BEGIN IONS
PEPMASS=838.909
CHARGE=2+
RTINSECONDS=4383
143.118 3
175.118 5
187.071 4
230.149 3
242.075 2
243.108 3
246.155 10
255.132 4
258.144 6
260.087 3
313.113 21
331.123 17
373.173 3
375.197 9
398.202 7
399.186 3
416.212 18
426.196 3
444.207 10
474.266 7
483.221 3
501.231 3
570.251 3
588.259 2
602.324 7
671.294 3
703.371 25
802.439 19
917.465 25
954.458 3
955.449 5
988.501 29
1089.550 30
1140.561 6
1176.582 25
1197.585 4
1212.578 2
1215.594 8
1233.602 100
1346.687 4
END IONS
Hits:
1. ADSGIGSTADVTQVEAR | 99%
Modifications: none | Theoretical neutral mass: 1675.8013 Da | Share of listed intensity explained: 90% | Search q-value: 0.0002 | From protein: Agglutination protein (VC_1621, Q9KRL6) | Location: 178-194 | Organism: Vibrio cholerae
Peak assignments: [(175.118, "y1"), (187.071, "b2"), (242.075, "DSG-H2O internal"), (246.155, "y2"), (258.144, "SGI internal"), (260.087, "DSG internal"), (313.113, "b4-H2O"), (331.123, "b4"), (373.173, "DSGI internal"), (375.197, "y3"), (416.212, "a5"), (426.196, "b5-H2O"), (444.207, "b5"), (474.266, "y4"), (483.221, "b6-H2O"), (501.231, "b6"), (570.251, "b7-H2O"), (588.259, "b7"), (602.324, "y5"), (671.294, "b8-H2O"), (703.371, "y6"), (802.439, "y7"), (917.465, "y8"), (988.501, "y9"), (1089.550, "y10"), (1176.582, "y11"), (1215.594, "y12-H2O"), (1233.602, "y12"), (1346.687, "y13")]

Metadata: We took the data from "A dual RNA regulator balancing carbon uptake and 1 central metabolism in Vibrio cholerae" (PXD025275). The analysed material came from Vibrio cholerae O1 biovar El Tor str. N16961. Sample conditions: material: cell lysate immunoprecipitate; genotype: wild type with SPA-tagged vcdP over-expression plasmid; treatment: anti-FLAG pull-down; medium: LB; time: mid-log phase. For digestion, trypsin was used. How were the spectra acquired? On Q Exactive Plus, using HCD.